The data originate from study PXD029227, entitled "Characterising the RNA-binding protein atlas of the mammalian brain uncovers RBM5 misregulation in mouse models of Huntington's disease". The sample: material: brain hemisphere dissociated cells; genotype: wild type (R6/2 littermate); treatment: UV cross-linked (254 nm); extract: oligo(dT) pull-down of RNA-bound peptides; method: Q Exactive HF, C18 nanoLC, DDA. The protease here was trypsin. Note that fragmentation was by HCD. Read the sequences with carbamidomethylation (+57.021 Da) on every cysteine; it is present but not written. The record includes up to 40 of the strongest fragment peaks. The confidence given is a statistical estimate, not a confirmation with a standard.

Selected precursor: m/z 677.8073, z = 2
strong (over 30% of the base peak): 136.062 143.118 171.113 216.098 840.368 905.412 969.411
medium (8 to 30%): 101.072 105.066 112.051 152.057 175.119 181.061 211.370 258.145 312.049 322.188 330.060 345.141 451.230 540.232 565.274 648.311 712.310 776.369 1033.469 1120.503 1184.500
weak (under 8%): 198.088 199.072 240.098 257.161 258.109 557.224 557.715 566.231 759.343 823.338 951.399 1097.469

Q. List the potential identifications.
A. GISQEQM[Oxidation]NEFR
Est. probability: 99%
Next best: none close

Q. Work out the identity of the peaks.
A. 143.118 is a2; 969.411 is y7; 171.113 is b2; 216.098 is internal SQ; 840.368 is y6; 905.412 is y7-CH4SO; 175.119 is y1; 322.188 is y2; 712.310 is y5; 1184.500 is y9; 565.274 is y4; 1120.503 is y9-CH4SO; 776.369 is y6-CH4SO; 648.311 is y5-CH4SO; 540.232 is y8-H2O 2+; 451.230 is y3; 101.072 is Q immonium; 258.145 is b3; 1033.469 is y8-CH4SO; 345.141 is internal SQE; 1097.469 is y8; 951.399 is y7-H2O; 198.088 is internal SQ-H2O; 823.338 is y6-NH3; 240.098 is internal QE-H2O; 258.109 is internal QE

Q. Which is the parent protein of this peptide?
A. Alpha-actinin-1 (Actn1, Q7TPR4), residues 742 to 752.

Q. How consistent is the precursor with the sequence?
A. theoretical_mz=677.8064; error=+1.3 ppm.

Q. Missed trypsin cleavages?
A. None present.